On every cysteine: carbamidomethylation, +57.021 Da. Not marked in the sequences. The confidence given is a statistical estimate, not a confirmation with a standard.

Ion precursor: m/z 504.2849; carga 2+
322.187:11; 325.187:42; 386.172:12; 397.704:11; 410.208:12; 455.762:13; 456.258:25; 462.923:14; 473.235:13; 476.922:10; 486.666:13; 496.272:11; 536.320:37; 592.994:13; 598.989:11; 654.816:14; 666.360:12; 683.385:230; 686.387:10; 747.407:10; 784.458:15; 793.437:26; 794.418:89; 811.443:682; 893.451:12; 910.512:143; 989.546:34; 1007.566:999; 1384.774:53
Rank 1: PVQFK[hydroxyisobutyryl]FR 90%
PTMs: hydroxyisobutyrylation on K5 | Formula: C49H74N12O11 | Matched intensity: 88% | Bond coverage: 5 of 6 | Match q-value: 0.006 | From protein: Ezrin (Ezr, P26040) | Taxon: Mus musculus
Marked peaks:
322.187: y2
325.187: b3
455.762: y6(2+)
536.320: y3
666.360: y4-NH3
683.385: y4
686.387: b5
794.418: y5-NH3
811.443: y5
910.512: y6
1007.566: precursor

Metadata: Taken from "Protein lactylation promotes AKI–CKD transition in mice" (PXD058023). Organism of origin: Mus musculus. The sample: material: kidney. Protease for the digest: trypsin. Spectrometer: timsTOF Pro. The peak lists were processed by MaxQuant, which moves fragments of known charge to their 1+ m/z.